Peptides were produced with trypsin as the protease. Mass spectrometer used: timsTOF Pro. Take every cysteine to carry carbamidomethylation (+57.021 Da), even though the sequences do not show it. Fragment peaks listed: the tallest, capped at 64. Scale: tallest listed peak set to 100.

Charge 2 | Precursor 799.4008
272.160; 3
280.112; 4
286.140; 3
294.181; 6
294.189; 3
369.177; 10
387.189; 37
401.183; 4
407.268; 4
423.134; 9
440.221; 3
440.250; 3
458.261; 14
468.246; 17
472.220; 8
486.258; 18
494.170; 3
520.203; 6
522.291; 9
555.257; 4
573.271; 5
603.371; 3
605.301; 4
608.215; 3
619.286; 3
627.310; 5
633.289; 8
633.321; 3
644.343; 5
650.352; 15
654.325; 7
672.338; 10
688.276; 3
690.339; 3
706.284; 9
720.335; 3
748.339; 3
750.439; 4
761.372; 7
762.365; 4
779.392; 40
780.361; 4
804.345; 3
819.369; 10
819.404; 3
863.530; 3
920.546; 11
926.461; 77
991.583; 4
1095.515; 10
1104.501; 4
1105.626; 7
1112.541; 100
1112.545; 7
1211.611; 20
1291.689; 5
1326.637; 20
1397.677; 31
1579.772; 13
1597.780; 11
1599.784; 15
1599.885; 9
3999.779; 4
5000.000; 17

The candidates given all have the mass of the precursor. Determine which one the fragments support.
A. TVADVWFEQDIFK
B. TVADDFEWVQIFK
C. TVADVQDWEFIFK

A, peptide TVADVWFEQDIFK.

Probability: 0.99
Matched peaks:
272.16 b3+
286.14 int(VAD)
294.18 y2+
369.18 b4-H2O+
387.19 b4+
401.18 int(DVW)
407.27 y3+
458.26 a5+
468.25 b5-H2O+
472.22 int(ADVW)
486.26 b5+
520.20 int(FEQD)
522.29 y4+
633.32 y5-NH3+
644.34 a6+
650.35 y5+
654.33 b6-H2O+
672.34 b6+
690.34 y11-H2O++
762.37 y6-NH3+
779.39 y6+
819.40 b7+
926.46 y7+
1095.52 y8-NH3+
1112.54 y8+
1211.61 y9+
1326.64 y10+
1397.68 y11+